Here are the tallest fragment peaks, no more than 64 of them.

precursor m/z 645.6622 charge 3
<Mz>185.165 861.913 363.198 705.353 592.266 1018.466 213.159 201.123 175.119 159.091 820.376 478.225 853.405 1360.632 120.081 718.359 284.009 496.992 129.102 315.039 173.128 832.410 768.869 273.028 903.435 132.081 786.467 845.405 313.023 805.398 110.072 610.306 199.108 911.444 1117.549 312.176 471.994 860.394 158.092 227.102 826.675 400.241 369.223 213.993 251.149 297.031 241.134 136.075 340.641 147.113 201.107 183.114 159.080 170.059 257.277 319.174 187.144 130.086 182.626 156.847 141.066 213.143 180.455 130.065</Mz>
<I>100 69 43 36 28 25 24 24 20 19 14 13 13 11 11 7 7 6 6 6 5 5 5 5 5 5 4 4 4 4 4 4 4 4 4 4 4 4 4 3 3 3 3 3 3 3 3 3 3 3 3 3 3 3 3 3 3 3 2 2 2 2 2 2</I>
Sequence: IVWVRFENADLNDTSR
Confidence in the match: confident
Modifications: none
Calculated monoisotopic mass: 1933.9646 Da
Precursor error: +0.1 ppm
Source protein: BCAS3 microtubule associated cell migration factor (BCAS3, Q9H6U6)
Taxon: Homo sapiens
Neutral mass: 1933.965 Da
Order not fixed by the main ion series: V4-A9, T14-S15
Fragment ions: 175.12 (y1+); 363.20 (y3+); 478.23 (y4+); 592.27 (y5+); 705.35 (y6+); 820.38 (y7+); 768.87 (y13++); 861.91 (y14++); 911.44 (y15++); 213.16 (b2+); 158.09 (y1-NH3+); 853.41 (y14-NH3++); 185.17 (a2+); 120.08 (F immonium); 159.09 (W immonium)

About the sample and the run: Material from Homo sapiens was analysed. Cleavage enzyme: trypsin. MS/MS fragmentation: HCD.